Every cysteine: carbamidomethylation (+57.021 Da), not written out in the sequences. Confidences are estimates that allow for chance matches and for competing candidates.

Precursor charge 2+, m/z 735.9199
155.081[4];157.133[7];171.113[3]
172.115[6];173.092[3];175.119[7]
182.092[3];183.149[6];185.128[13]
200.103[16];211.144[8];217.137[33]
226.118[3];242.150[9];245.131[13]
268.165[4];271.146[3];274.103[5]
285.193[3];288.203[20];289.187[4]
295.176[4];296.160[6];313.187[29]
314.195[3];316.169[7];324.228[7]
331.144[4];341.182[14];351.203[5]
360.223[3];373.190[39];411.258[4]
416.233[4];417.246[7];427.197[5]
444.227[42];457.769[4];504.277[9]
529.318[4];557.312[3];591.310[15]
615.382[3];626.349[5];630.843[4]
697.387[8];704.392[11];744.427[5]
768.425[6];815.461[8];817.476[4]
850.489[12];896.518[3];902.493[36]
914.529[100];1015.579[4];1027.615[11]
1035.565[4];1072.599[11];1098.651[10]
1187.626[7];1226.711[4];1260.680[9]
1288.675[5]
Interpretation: MIQALPLLSSGAAAK - 0.99
Mass error: -1.6 ppm
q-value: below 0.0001
Species: Ruegeria pomeroyi
Residues whose order the peaks leave open: M1-I2, A13-K15
Peaks accounted for:
y10 914.529
b4 444.227
b3 373.190
a2 217.137
int IQA 313.187
int QA 200.103
y7 591.310
b2 245.131
y8 704.392
y11 1027.615
y12 1098.651
int IQ 242.150
y6 504.277
int LP 211.144
int LPL 324.228
y5 417.246
y7^2 296.160
int LP-CO 183.149
b4-NH3 427.197
y9 817.476
y10^2 457.769
y3 289.187
a4 416.233
a5 529.318
y13 1226.711
int PLLS 411.258
y10-H2O 896.518
y4 360.223
b5 557.312
Apparently also in the isolation window: LATDGISAEVIDLR (2+, m/z 736.90): y1 175.119, b2 185.128, y2 288.203, y5 615.382, y6 744.427, y7 815.461, y8 902.493, y9 1015.579, y10 1072.599, y11 1187.626, y12 1288.675

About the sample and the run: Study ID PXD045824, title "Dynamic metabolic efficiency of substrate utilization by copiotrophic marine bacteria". The study's record names Alteromonas macleodii and Ruegeria pomeroyi DSS-3. Sample details: strain: DSS-3; material: cells; medium: glucose + acetate. Digestion was done with trypsin. The instrument in this experiment was Orbitrap Fusion.